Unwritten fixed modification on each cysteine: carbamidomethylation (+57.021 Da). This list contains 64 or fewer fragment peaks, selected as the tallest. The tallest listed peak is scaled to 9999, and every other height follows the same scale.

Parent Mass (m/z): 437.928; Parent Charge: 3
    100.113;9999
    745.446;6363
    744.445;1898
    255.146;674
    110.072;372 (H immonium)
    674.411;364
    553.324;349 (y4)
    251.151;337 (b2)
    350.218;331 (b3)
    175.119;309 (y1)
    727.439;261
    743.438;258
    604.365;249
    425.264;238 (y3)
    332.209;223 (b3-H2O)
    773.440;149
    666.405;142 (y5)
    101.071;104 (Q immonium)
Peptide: HLVPQALQLHR
Estimated probability: 0.90
Next best: n/a
Modifications: none | Formula: C59H98N20O14 | Monoisotopic mass: 1310.7571 Da | Precursor neutral mass: 1310.762 Da | Stretches of unproven order: H1-L2, P4-A6, L9-H10

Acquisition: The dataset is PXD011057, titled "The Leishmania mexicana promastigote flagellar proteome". The sample was taken from Leishmania mexicana MHOM/GT/2001/U1103. The study defines the protein composition of the Leishmania mexicana promastigote flagellum. Promastigotes were deflagellated by calcium shock and mechanical shearing; isolated flagella and deflagellated cell bodies were each split into detergent-soluble and detergent-insoluble fractions, and the four fractions were compared by label-free spectral index quantitation (SINQ) to find proteins enriched in each. Sample conditions: run type: fraction series; time: promastigote stage; material: deflagellated cell bodies; extract: detergent-soluble (1% octylglucoside supernatant); fraction: gel slice 3. Digestion: trypsin. The mass spectrometer was Q Exactive.